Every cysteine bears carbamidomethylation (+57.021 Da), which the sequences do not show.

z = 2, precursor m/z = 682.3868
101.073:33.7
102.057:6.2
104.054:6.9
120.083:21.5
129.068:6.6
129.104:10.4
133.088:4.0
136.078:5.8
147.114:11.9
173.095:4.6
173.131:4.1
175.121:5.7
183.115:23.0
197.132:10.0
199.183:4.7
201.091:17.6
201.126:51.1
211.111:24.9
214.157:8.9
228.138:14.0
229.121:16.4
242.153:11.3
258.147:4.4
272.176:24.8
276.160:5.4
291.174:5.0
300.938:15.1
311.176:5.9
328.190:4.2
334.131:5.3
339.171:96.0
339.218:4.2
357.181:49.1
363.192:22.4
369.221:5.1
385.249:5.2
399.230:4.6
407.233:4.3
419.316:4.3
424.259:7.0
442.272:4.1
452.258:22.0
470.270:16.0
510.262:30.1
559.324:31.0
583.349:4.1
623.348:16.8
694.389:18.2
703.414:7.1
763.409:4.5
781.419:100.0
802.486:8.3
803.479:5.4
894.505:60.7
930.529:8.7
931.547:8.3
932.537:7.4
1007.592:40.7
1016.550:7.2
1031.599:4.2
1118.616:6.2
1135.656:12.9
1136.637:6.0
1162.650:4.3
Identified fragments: 147.114 is y1 | 276.160 is y2 | 363.192 is y3 | 510.262 is y4 | 623.348 is y5 | 694.389 is y6 | 781.419 is y7 | 894.505 is y8 | 1007.592 is y9 | 1135.656 is y10 | 229.121 is b2 | 357.181 is b3 | 470.270 is b4 | 583.349 is b5 | 129.104 is y1-H2O | 258.147 is y2-H2O | 763.409 is y7-H2O | 1118.616 is y10-NH3 | 559.324 is y10-H2O 2+ | 211.111 is b2-H2O | 339.171 is b3-H2O | 452.258 is b4-H2O | 102.057 is a1 | 201.126 is a2 | 442.272 is a4 | 214.157 is internal QL-CO | 228.138 is internal VQ | 242.153 is internal QL | 385.249 is internal LISA | 101.073 is immonium Q | 120.083 is immonium F
Leading candidate: EVQLISAIFSEK
How sure: 99%
Could also be: n/a
Modifications: none; Precursor mass error: +14.3 ppm; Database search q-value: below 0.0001; Protein's organism: Carnobacterium divergens; Stretches of unproven order: E1-V2

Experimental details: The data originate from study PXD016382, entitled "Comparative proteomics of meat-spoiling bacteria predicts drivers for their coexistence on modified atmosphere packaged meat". Conditions of this sample: material: bacterial cells; medium: meat simulation medium; time: exponential growth phase. The protease used was trypsin. For these measurements the instrument was Q Exactive HF-X and fragmentation was done by HCD.